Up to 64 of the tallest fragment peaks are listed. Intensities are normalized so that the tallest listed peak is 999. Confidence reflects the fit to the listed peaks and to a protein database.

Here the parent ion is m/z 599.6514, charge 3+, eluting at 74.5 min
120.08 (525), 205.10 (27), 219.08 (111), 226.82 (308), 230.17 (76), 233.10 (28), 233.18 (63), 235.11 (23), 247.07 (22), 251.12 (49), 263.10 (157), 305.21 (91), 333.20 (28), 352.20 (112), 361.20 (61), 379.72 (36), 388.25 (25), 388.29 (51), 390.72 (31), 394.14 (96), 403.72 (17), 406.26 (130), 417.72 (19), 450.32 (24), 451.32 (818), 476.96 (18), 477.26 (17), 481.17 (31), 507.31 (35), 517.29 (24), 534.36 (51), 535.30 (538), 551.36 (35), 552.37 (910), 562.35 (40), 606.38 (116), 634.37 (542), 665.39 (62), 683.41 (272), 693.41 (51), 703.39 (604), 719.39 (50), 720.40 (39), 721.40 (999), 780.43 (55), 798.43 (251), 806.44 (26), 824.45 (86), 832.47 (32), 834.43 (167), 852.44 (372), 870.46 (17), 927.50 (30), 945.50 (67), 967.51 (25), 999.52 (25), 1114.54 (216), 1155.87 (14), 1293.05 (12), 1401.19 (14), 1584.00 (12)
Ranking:
* (+304.21)-TQ(+0.98)VSMFDMTK(+304.21) | firm
Modifications: a TMTpro tag on the N-terminus, deamidation on Q2 and a TMTpro tag on K10 | Theoretical neutral mass: 1795.9345 Da | Error: -1.2 ppm | Explained intensity: 86% | Cleavages seen: 9 of 9 | Protein's organism: Bdellovibrio bacteriovorus | Measured neutral mass: 1795.932 Da | Residues the ladder does not order: none
Peak identities: Imm-F = 120.08; int MT-CO = 205.10; int SM = 219.08; int MT = 233.10; int FD-CO = 235.11; int DM = 247.07; int FD = 263.10; cleaved tag = 305.21; y3-H2O++ = 333.20; y4-H2O++ = 390.72; int MFD = 394.14; b1 = 406.26; y1 = 451.32; int SMFD = 481.17; a2 = 507.31; b2-H2O = 517.29; y2-H2O = 534.36; b2 = 535.30; y2 = 552.37; a3 = 606.38; b3 = 634.37; y3-H2O = 665.39; y3 = 683.41; a4 = 693.41; b4-H2O = 703.39; b4 = 721.40; y4-H2O = 780.43; y4 = 798.43; a5 = 824.45; b5-H2O = 834.43; b5 = 852.44; y5-H2O = 927.50; y5 = 945.50; b6 = 999.52; b7 = 1114.54

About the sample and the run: Proteolysis was carried out with trypsin. Which instrument? Orbitrap Fusion Lumos.